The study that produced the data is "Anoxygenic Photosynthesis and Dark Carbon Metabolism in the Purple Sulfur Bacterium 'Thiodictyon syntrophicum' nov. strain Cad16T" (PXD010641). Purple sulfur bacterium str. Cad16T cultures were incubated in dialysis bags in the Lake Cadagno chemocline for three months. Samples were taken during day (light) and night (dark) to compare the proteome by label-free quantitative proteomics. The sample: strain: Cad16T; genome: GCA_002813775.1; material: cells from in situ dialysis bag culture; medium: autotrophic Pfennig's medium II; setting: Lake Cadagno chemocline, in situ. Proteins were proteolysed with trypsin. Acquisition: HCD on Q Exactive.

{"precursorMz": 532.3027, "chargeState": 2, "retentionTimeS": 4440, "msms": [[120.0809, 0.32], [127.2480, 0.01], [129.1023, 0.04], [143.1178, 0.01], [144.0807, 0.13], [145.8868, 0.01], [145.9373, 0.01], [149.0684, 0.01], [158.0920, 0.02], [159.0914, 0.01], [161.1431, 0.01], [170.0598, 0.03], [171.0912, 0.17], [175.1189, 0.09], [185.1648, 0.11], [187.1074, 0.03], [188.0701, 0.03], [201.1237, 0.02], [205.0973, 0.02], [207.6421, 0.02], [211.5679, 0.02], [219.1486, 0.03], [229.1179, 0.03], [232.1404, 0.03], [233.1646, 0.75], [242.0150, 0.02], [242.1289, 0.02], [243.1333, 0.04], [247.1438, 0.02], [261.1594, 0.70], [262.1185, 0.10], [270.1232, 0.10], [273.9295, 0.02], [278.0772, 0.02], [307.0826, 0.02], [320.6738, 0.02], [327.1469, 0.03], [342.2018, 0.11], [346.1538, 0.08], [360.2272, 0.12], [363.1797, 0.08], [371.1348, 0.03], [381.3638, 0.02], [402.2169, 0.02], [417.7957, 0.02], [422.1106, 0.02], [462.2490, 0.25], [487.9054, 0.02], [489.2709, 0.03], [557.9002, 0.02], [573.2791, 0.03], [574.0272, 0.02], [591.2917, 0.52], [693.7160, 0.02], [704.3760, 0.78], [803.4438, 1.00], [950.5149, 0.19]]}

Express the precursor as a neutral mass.
1062.591 Da, found by subtracting 1.00728 from the m/z and multiplying the difference by 2.

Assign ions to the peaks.
175.1189 → y1 +R
232.1404 → y2 +G
363.1797 → y3 +M
462.2490 → y4 +V
591.2917 → y5 +E
704.3760 → y6 +I
803.4438 → y7 +V
950.5149 → y8 +F
261.1594 → b2 +IF
360.2272 → b3 +V
158.0920 → y1-NH3
346.1538 → y3-NH3
573.2791 → y5-H2O
233.1646 → a2
201.1237 → internal EV-CO
219.1486 → internal FV-CO
229.1179 → internal EV
243.1333 → internal IE
247.1438 → internal FV
342.2018 → internal VIE
489.2709 → internal FVIE
120.0809 → immonium F

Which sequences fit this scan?
1) IFVIEVMGR	confident, 99%

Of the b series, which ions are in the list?
b2 and b3.

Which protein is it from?
Pyrophosphate--fructose 6-phosphate 1-phosphotransferase (pfp, A0A2K8U3A9), residues 184 to 192.